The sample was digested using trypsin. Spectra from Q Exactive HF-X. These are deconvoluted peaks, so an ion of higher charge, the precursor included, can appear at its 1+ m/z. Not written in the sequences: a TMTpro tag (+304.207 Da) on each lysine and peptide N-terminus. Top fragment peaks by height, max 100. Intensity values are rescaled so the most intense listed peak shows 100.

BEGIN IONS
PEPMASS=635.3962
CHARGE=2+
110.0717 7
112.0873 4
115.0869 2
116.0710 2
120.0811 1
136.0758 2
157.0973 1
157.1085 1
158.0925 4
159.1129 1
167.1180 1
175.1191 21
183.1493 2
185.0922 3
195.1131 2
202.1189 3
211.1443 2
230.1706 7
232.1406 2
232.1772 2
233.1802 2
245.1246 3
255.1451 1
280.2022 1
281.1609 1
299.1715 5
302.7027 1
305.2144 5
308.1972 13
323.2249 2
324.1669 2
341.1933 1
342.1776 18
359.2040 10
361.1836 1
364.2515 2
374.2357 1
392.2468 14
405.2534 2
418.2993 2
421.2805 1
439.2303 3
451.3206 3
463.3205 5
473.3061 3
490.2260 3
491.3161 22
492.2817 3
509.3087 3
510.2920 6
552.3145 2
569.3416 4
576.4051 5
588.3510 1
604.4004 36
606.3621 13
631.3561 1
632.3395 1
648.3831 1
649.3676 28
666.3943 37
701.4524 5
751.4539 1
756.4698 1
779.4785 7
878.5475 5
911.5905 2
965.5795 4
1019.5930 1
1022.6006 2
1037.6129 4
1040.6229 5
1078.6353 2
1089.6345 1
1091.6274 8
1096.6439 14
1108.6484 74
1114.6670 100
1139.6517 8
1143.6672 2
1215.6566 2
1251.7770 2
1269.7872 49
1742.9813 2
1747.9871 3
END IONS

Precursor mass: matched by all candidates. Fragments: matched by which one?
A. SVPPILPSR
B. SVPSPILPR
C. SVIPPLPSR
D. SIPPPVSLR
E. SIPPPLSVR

C

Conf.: 99%
Interpreted peaks: prec at 1269.7872 | y6 at 666.3943 | b3 at 604.4004 | y6-NH3 at 649.3676 | b2 at 491.3161 | y1 at 175.1191 | y3-NH3 at 342.1776 | b1 at 392.2468 | int(IPP) at 308.1972 | y3 at 359.2040 | y7 at 779.4785 | a2 at 463.3205 | tag ion at 305.2144 | y8 at 878.5475 | b4 at 701.4524 | a3 at 576.4051 | y1-NH3 at 158.0925 | y5 at 569.3416 | imm R-NH3 at 112.0873 | y2-NH3 at 245.1246 | b2-H2O at 473.3061 | int(PPLPS) at 492.2817 | b6 at 911.5905 | y5-NH3 at 552.3145 | a1 at 364.2515 | int(PPLP) at 405.2534 | y6-H2O at 648.3831 | int(IPPL) at 421.2805 | y1-H2O at 157.1085 | y3-H2O at 341.1933